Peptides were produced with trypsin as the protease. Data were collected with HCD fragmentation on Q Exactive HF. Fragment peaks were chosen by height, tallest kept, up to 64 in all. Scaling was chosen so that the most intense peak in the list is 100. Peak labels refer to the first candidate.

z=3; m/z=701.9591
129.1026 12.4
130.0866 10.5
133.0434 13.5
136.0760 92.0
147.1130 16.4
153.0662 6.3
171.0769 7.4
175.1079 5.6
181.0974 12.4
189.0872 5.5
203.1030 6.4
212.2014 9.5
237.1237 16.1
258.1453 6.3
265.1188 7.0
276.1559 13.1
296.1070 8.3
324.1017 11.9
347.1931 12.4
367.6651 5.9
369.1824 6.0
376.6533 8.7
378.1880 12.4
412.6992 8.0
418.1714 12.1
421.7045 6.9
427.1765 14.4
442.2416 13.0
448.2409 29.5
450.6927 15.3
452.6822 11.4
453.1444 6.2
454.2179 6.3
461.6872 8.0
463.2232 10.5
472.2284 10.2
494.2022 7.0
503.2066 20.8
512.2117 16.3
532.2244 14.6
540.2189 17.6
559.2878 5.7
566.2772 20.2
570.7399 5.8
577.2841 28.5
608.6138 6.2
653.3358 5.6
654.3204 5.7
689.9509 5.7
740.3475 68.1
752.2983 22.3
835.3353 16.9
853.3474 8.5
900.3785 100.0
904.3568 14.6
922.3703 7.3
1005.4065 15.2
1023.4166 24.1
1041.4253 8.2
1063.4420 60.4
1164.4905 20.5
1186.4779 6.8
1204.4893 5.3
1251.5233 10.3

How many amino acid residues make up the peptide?
It has 17 residues.

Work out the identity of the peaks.
| m/z | ion |
|---|---|
| 900.3785 | y7 |
| 136.0760 | Imm-Y |
| 740.3475 | y6 |
| 1063.4420 | y8 |
| 448.2409 | y4 |
| 577.2841 | y5 |
| 1023.4166 | b9-H2O |
| 752.2983 | b6 |
| 1164.4905 | y9 |
| 540.2189 | b4 |
| 835.3353 | b7-H2O |
| 147.1130 | y1 |
| 512.2117 | b9-H2O(2+) |
| 237.1237 | int(TY-CO) |
| 450.6927 | y7(2+) |
| 532.2244 | y8(2+) |
| 427.1765 | b7(2+) |
| 133.0434 | Imm-C(cam) |
| 276.1559 | y2 |
| 442.2416 | b4-H3PO4 |
| 129.1026 | y1-H2O |
| 347.1931 | y3 |
| 378.1880 | b7-H3PO4(2+) |
| 418.1714 | b7-H2O(2+) |
| 324.1017 | int(YC[+57.0215]) |
| 130.0866 | y1-NH3 |
| 1251.5233 | y10 |
| 472.2284 | b9-H3PO4(2+) |
| 376.6533 | b6(2+) |
| 853.3474 | b7 |
| 296.1070 | int(YC[+57.0215]-CO) |
| 1041.4253 | b9 |
| 461.6872 | b8-H2O(2+) |
| 171.0769 | int(TS-H2O) |
| 922.3703 | b8-H2O |
| 265.1188 | int(TY) |
| 421.7045 | b8-H3PO4(2+) |
| 1186.4779 | b10-H2O |
| 203.1030 | b2 |
| 258.1453 | y2-H2O |
| 453.1444 | int(C[+57.0215]YE) |
| 654.3204 | b6-H3PO4 |
| 175.1079 | a2 |
| 189.0872 | int(TS) |
| 1204.4893 | b10 |

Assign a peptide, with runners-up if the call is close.
TTRT[+79.9663]PDTSTYC[+57.0215]YETAEK (high); else TT[+79.9663]RTPDTSTYC[+57.0215]YETAEK (very low)

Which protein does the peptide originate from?
Microtubule-associated protein 1B (MAP1B, P46821), residues 2031 to 2047.

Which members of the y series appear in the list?
y1, y2, y3, y4, y5, y6, y7, y8, y9 and y10.

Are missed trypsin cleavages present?
Yes; the enzyme missed 1, after R3.